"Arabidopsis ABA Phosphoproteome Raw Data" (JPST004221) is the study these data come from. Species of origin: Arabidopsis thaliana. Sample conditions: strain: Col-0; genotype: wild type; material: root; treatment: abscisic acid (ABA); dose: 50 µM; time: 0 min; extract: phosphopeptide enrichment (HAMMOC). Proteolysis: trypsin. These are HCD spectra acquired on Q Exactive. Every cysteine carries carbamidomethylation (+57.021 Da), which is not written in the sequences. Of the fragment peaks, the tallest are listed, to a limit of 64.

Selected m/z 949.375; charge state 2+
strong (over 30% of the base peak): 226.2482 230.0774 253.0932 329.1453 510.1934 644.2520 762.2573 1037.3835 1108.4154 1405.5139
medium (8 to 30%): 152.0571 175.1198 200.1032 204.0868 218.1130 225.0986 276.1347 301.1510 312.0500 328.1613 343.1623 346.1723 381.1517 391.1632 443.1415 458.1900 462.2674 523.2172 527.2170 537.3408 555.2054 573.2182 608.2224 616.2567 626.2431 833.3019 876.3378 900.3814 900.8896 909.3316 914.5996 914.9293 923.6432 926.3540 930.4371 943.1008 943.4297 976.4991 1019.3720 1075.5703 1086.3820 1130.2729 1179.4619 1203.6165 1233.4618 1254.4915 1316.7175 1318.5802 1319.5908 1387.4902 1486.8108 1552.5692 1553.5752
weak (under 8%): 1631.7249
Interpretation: DGGVEDAPDDDFGDFQAAG [almost certain]
Formula: C79H108N20O35 | Calculated monoisotopic mass: 1896.7286 Da | Intensity explained: 41% | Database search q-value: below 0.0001 | Precursor neutral mass: 1896.735 Da
Fragment matches:
ion	m/z
y3	218.1130
y4	346.1723
y12	1254.4915
b3	230.0774
b4	329.1453
b5	458.1900
b6	573.2182
b7	644.2520
b11	1086.3820
b12	1233.4618
b14	1405.5139
b15	1552.5692
y3-H2O	200.1032
y4-H2O	328.1613
b6-H2O	555.2054
b7-H2O	626.2431
b14-H2O	1387.4902
a4	301.1510
a7	616.2567
int(GGVE)	343.1623
int(DFQ)	391.1632
int(PDDD)	443.1415
b15 iso1	1553.5752